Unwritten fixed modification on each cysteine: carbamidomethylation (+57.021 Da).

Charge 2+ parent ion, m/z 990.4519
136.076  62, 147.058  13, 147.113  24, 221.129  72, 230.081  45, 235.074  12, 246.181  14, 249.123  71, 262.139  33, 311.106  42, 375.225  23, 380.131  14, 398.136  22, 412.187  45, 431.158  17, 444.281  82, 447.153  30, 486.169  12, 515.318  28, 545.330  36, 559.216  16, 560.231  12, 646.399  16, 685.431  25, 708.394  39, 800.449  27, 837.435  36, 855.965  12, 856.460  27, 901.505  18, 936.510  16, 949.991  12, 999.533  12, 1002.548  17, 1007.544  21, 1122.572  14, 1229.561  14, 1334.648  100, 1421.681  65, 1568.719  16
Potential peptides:
#1 TFYM[Oxidation]SPDDAVEYGLIDK 99%
Chemical formula: C89H130N18O31S; Mass error: +1.1 ppm; Share of listed intensity explained: 66%; Backbone bonds with an ion: 13 of 16; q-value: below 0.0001; Source protein: ATP-dependent Clp protease proteolytic subunit (CLP, D7G416); Protein positions: 274-290; Species: Ectocarpus siliculosus; Measured neutral mass: 1978.889 Da; Order taken from the database: T1-F2, P6-D7, G13-L14
Peak identities: 136.076 = Y immonium, 147.113 = y1, 221.129 = a2, 235.074 = int M[Oxidation]S, 249.123 = b2, 262.139 = y2, 311.106 = int YM[Oxidation], 375.225 = y3, 380.131 = int YM[Oxidation]S-H2O, 398.136 = int YM[Oxidation]S, 412.187 = b3, 447.153 = int M[Oxidation]SPD, 545.330 = y5, 708.394 = y6, 837.435 = y7, 936.510 = y8, 1007.544 = y9, 1122.572 = y10, 1334.648 = y12, 1421.681 = y13, 1568.719 = y14

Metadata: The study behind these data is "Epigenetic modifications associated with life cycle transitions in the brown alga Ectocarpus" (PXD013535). The origin of the sample is Ectocarpus siliculosus. Conditions of this sample: strain: Ec32; material: histones from isolated nuclei; extract: acid-extracted histones, SDS-PAGE gel band, protease digest. The proteins underwent trypsin digestion. Fragmentation by HCD; spectra measured on Q Exactive HF-X.